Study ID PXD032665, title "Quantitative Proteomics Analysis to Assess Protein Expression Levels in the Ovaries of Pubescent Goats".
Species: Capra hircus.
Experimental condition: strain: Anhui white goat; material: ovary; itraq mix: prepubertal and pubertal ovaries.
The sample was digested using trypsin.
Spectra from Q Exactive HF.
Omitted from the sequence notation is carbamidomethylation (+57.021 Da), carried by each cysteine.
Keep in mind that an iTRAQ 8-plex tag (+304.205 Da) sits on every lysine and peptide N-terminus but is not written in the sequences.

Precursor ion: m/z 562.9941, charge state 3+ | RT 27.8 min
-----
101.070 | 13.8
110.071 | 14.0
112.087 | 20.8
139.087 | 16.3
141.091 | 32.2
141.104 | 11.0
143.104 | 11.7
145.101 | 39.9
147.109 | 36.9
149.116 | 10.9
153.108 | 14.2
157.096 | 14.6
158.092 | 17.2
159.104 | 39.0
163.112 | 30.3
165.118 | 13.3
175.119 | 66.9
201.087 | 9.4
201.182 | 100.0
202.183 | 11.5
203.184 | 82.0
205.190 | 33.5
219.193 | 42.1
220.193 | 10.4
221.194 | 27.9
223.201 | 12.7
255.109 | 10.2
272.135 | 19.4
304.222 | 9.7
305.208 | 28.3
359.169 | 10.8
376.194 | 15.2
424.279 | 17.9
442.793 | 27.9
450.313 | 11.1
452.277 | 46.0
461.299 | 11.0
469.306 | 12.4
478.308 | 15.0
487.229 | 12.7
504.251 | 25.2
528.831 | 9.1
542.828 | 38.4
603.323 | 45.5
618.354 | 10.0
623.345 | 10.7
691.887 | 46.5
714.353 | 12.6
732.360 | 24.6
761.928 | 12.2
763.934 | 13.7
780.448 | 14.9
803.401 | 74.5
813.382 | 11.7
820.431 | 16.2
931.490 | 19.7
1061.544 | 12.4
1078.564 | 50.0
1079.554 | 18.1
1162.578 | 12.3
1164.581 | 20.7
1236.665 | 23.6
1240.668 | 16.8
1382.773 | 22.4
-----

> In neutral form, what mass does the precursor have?
1685.960 Da, calculated as (m/z − 1.00728) × 3.

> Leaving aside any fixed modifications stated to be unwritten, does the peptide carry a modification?
No, there is none to report.

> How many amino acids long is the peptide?
A total of 9 residues.

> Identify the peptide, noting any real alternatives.
FKAEVQSNR (0.99)

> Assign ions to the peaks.
175.119: y_1 | 376.194: y_3 | 504.251: y_4 | 603.323: y_5 | 732.360: y_6 | 803.401: y_7 | 618.354: y_8++ | 452.277: b_1 | 442.793: b_2++ | 478.308: b_3++ | 542.828: b_4++ | 158.092: y_1-NH3 | 272.135: y_2-NH3 | 359.169: y_3-NH3 | 487.229: y_4-NH3 | 714.353: y_6-H2O | 469.306: b_3-H2O++ | 424.279: a_1 | 101.070: immonium Q | 112.087: immonium R-NH3

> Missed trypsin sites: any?
1 in total, after K2.

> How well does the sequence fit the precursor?
-4.1 ppm, based on a calculated m/z of 562.9964.

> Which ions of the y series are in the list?
y1, y3, y4, y5, y6, y7 and y8.